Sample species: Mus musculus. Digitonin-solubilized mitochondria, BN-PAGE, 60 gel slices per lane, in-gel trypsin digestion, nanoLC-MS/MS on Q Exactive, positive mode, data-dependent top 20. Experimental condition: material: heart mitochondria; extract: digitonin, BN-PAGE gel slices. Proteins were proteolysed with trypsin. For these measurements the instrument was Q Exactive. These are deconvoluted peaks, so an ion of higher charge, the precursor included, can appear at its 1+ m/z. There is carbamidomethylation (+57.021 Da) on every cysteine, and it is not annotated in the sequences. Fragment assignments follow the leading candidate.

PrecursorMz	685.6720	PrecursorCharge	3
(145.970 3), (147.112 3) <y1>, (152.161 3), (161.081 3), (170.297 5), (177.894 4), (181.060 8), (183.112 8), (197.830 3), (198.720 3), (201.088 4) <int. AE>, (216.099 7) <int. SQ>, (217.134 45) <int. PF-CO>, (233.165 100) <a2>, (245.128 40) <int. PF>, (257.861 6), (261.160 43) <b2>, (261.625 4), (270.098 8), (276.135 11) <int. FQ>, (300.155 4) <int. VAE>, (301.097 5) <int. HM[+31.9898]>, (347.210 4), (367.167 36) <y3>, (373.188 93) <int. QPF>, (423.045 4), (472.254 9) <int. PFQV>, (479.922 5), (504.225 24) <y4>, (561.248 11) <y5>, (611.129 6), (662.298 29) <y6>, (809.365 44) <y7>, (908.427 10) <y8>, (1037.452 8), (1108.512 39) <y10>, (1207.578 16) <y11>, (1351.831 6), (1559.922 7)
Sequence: FLSQPFQVAEVFTGHM[+31.9898]GK 85%
Mods: dioxidation on M16 | Elemental formula: C94H139N23O27S | Calculated mass: 2053.9931 Da | Precursor error: +0.5 ppm | Share of listed intensity explained: 85% | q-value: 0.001 | Species: Mus musculus | Neutral mass: 2053.994 Da | Order taken from the database: F1-L2, S3-Q7, A9-E10, M16-G17